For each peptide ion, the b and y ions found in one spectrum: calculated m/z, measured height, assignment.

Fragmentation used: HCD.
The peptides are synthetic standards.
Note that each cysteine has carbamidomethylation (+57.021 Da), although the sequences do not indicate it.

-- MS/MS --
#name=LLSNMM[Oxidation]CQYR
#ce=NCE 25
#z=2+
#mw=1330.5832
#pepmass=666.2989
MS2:
175.1190;24% [y1]
227.1754;48% [b2]
338.1823;12% [y2]
428.2504;26% [b4]
452.6773;10% [y6^2]
553.2148;52% [y8^2]
609.7568;24% [y9^2]
626.2715;19% [y4]
773.3069;38% [y5]
904.3474;30% [y6]
1018.3903;20% [y7]
1105.4224;100% [y8]
1218.5065;7% [y9]

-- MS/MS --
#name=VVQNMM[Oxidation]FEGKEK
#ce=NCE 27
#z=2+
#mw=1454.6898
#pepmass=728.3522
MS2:
147.1128;24% [y1]
199.1441;43% [b2]
276.1554;18% [y2]
327.2027;19% [b3]
441.2456;9% [b4]
461.2718;24% [y4]
572.2861;11% [b5]
590.3144;17% [y5]
629.2838;100% [y10^2]
678.8179;65% [y11^2]
737.3828;17% [y6]
884.4182;16% [y7]
1015.4587;35% [y8]
1129.5016;57% [y9]
1257.5602;51% [y10]

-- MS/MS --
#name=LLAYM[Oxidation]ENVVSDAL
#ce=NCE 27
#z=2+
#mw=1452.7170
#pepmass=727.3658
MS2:
132.1019;24% [y1]
203.1390;45% [y2]
227.1754;13% [b2]
298.2125;7% [b3]
318.1660;6% [y3]
405.1980;14% [y4]
461.2758;2% [b4]
504.2664;9% [y5]
608.3112;6% [b5]
737.3538;6% [b6]
851.3968;21% [b7]
950.4652;100% [b8]
1049.5336;29% [b9]
1136.5657;2% [b10]
1251.5925;20% [b11]
1322.6296;5% [b12]

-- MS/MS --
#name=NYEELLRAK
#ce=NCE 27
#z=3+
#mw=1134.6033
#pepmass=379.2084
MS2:
147.1128;72% [y1]
187.6292;9% [y3^2]
218.1499;12% [y2]
244.1712;47% [y4^2]
278.1135;9% [b2]
300.7132;60% [y5^2]
365.2345;100% [y6^2]
374.2510;47% [y3]
429.7558;72% [y7^2]
487.3351;74% [y4]
511.2875;37% [y8^2]
600.4191;53% [y5]
729.4617;63% [y6]
858.5043;12% [y7]

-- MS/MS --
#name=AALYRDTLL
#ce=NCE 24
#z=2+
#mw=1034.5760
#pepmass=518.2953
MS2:
132.1019;51% [y1]
143.0815;33% [b2]
245.1860;18% [y2]
256.1656;23% [b3]
396.2060;39% [b7^2]
447.2582;66% [y7^2]
452.7480;17% [b8^2]
575.3300;8% [b5]
617.3617;21% [y5]
690.3569;9% [b6]
780.4250;78% [y6]
791.4046;61% [b7]
893.5091;92% [y7]
904.4887;100% [b8]
964.5462;10% [y8]

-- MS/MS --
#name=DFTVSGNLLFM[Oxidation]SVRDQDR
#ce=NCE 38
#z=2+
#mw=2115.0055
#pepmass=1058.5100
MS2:
175.1190;100% [y1]
263.1026;49% [b2]
290.1459;5% [y2]
364.1503;49% [b3]
418.2045;86% [y3]
463.2187;7% [b4]
533.2314;17% [y4]
550.2507;2% [b5]
721.3151;8% [b7]
788.4009;2% [y6]
834.3992;14% [b8]
875.4330;2% [y7]
947.4833;10% [b9]

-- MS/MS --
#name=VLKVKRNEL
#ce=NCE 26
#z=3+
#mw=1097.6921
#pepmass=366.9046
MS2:
132.1019;1% [y1]
213.1598;3% [b2]
341.2547;2% [b3]
379.7296;4% [y6^2]
443.7771;68% [y7^2]
484.3060;3% [b8^2]
500.3191;100% [y8^2]
531.2885;3% [y4]
659.3835;12% [y5]
758.4519;22% [y6]
886.5469;2% [y7]

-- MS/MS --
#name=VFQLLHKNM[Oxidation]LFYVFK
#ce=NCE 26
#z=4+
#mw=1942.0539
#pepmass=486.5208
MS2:
147.1128;8% [y1]
247.1441;7% [b2]
294.1812;12% [y2]
375.2027;2% [b3]
393.2496;6% [y3]
448.2374;3% [y10^3]
485.9321;3% [y11^3]
523.6268;4% [y12^3]
556.3130;14% [y4]
566.3130;17% [y13^3]
603.3230;6% [y9^2]
615.3358;100% [y14^3]
620.8472;2% [b10^2]
671.8525;18% [y10^2]
694.3814;2% [b11^2]
703.3813;11% [y5]
728.3945;16% [y11^2]
775.9130;5% [b12^2]
784.9365;32% [y12^2]
816.4655;2% [y6]
848.9658;3% [y13^2]
1077.5438;2% [y8]

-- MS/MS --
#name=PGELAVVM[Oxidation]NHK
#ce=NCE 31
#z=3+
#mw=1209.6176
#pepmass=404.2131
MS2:
147.1128;66% [y1]
155.0815;33% [b2]
284.1241;89% [b3]
284.1717;36% [y2]
322.6629;14% [y5^2]
372.1971;14% [y6^2]
397.2082;76% [b4]
398.2146;39% [y3]
468.2453;100% [b5]
545.2501;63% [y4]
557.2897;10% [y10^2]
567.3137;26% [b6]
644.3185;78% [y5]
743.3868;17% [y6]
814.4240;15% [y7]

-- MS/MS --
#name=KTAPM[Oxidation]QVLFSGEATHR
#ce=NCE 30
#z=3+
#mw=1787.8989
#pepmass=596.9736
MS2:
175.1190;14% [y1]
207.1164;5% [y3^2]
230.1499;3% [b2]
242.6350;4% [y4^2]
273.1412;9% [b5^2]
301.1870;14% [b3]
307.1562;3% [y5^2]
312.1779;7% [y2]
335.6670;10% [y6^2]
337.1705;36% [b6^2]
379.1830;32% [y7^2]
386.7047;37% [b7^2]
398.2398;2% [b4]
413.2256;15% [y3]
443.2468;8% [b8^2]
452.7172;24% [y8^2]
484.2627;31% [y4]
509.2592;7% [y9^2]
516.7809;5% [b9^2]
545.2752;15% [b5]
560.2970;3% [b10^2]
613.3052;15% [y5]
670.3267;62% [y6]
673.3338;41% [b6]
696.3405;2% [y12^2]
744.8668;20% [y13^2]
757.3588;100% [y7]
772.4022;54% [b7]
780.3854;7% [y14^2]
830.9092;6% [y15^2]
885.4863;41% [b8]
904.4272;90% [y8]
1017.5112;33% [y9]
1032.5547;7% [b9]
1116.5796;3% [y10]
1244.6382;1% [y11]